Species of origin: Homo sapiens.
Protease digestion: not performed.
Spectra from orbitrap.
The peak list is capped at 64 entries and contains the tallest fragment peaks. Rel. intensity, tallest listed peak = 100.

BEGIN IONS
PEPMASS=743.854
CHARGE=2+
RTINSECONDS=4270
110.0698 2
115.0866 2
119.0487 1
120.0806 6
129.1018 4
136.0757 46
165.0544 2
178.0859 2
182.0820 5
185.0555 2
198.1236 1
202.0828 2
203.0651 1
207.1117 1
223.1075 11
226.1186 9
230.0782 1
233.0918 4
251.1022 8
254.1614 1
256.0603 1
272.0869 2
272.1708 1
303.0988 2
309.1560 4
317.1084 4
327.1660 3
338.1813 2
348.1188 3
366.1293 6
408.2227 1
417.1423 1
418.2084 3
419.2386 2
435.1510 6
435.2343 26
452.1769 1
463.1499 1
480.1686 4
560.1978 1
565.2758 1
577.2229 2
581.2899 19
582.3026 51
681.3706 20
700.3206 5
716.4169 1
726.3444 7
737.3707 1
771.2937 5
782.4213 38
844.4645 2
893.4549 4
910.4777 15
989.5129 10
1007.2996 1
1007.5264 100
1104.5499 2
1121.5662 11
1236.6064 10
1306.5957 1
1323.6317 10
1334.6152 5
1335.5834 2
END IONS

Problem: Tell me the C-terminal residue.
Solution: Tyrosine, symbol Y.

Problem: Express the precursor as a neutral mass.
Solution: (m/z − 1.00728) × 2 = 1485.693 Da.

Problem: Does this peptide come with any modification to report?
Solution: No reportable modification.

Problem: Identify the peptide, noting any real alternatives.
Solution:
1. YSDNPQTVFPRY (confidence 99%)

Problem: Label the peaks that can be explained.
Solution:
182.08  y1
338.18  y2
435.23  y3
582.30  y4
681.37  y5
782.42  y6
910.48  y7
1007.53  y8
1121.57  y9
1236.61  y10
1323.63  y11
251.10  b2
366.13  b3
480.17  b4
577.22  b5
418.21  y3-NH3
565.28  y4-NH3
893.45  y7-NH3
989.51  y8-H2O
1104.55  y9-NH3
1306.60  y11-NH3
233.09  b2-H2O
348.12  b3-H2O
463.15  b4-NH3
560.20  b5-NH3
223.11  a2
452.18  a4
185.06  internal SD-H2O
198.12  internal PQ-CO
202.08  internal DN-CO
203.07  internal SD
226.12  internal PQ
230.08  internal DN
254.16  internal PR
309.16  internal PQT-H2O
317.11  internal SDN
327.17  internal PQT
120.08  immonium F
136.08  immonium Y

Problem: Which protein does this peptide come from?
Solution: StAR-related lipid transfer protein 7, mitochondrial (STARD7, Q9NQZ5), residues 290 to 301.

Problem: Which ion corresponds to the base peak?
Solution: m/z 1007.5264 represents y8, namely the last 8 residues (PQTVFPRY), charge 1+.

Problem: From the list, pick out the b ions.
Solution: b2, b3, b4 and b5.